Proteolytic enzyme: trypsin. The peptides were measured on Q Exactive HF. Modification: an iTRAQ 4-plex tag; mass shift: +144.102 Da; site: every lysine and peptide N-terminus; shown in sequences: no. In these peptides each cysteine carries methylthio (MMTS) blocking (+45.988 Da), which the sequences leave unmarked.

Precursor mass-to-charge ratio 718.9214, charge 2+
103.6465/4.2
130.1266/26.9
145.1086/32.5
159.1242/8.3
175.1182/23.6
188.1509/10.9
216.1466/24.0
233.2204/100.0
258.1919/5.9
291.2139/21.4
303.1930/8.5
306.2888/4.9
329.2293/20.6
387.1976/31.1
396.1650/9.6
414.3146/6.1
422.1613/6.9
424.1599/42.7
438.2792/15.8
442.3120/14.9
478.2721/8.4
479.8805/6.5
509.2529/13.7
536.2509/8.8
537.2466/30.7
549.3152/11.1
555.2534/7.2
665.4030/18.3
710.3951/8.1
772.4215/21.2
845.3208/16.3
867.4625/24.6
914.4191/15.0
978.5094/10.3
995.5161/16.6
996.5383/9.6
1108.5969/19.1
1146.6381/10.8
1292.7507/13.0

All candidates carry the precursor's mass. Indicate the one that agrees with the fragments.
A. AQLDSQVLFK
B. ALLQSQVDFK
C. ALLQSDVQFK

It's C: ALLQSDVQFK. Matched b and y fragment ions: 4 for A, 9 for B and 11 for C.

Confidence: almost certain
Fragment matches: 145.1086 whole tag, 188.1509 a1, 216.1466 b1, 291.2139 y1, 329.2293 b2, 414.3146 a3, 438.2792 y2, 442.3120 b3, 549.3152 y3-NH3, 665.4030 y4, 710.3951 parent-NH3^2+, 772.4215 b6, 867.4625 y6, 978.5094 y7-NH3, 995.5161 y7, 1108.5969 y8, 1146.6381 b9